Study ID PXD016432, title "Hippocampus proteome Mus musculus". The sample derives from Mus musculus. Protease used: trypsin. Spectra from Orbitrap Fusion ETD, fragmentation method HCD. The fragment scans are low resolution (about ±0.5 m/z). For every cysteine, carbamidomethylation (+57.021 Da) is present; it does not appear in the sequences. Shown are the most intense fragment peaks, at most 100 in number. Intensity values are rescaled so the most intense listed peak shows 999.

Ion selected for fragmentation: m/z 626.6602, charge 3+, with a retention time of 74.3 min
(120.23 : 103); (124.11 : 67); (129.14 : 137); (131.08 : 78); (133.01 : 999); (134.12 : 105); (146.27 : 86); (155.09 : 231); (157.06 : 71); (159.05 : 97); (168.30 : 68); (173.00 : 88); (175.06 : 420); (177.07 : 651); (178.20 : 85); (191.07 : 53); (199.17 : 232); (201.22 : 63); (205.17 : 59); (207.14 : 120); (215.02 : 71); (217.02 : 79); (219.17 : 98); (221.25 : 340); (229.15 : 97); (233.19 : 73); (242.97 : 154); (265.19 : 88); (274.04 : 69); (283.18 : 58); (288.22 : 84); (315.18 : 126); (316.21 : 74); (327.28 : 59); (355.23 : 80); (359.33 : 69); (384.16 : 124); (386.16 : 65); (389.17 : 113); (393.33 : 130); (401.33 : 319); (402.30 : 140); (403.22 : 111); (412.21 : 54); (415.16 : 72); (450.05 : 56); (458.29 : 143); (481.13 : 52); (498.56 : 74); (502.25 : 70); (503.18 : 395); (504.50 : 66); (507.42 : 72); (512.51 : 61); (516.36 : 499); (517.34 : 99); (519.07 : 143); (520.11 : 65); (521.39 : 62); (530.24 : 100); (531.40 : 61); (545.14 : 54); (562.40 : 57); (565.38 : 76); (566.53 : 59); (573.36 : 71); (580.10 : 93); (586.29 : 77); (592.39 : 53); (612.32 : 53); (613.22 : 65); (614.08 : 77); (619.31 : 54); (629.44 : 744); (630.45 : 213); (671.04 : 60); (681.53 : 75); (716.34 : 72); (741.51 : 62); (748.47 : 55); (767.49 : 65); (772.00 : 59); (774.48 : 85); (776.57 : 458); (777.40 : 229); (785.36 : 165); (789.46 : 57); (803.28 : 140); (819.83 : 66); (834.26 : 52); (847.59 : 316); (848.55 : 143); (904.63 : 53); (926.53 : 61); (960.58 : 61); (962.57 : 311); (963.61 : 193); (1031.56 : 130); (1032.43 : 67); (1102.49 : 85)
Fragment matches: nothing assigned
Top hit: no confident match
Neutral mass: 1876.959 Da